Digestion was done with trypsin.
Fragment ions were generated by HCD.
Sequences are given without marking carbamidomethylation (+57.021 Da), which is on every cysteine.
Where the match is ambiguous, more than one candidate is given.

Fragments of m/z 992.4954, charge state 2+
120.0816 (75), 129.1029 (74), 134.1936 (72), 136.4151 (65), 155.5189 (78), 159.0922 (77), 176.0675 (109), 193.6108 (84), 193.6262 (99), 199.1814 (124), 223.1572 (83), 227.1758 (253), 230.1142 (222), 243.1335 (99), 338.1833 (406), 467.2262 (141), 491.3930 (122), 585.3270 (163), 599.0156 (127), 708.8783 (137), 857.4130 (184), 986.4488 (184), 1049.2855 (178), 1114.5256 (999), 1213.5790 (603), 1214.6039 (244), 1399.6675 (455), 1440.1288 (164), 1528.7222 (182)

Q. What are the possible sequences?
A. LLTQEWVQENYLEYR
Confidence: 99%
Could also be: n/a

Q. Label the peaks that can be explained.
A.
* 159.0922 = immonium W
* 199.1814 = a2
* 227.1758 = b2
* 230.1142 = internal TQ
* 243.1335 = internal LE
* 338.1833 = y2
* 467.2262 = y3
* 585.3270 = b5
* 857.4130 = y6
* 986.4488 = y7
* 1114.5256 = y8
* 1213.5790 = y9
* 1399.6675 = y10
* 1528.7222 = y11

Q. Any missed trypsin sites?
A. None were missed.

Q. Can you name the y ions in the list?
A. y2, y3, y6, y7, y8, y9, y10 and y11.

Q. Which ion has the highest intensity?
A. The peak at m/z 1114.5256 is the ion y8, which here means the last 8 residues (QENYLEYR), charge 1+.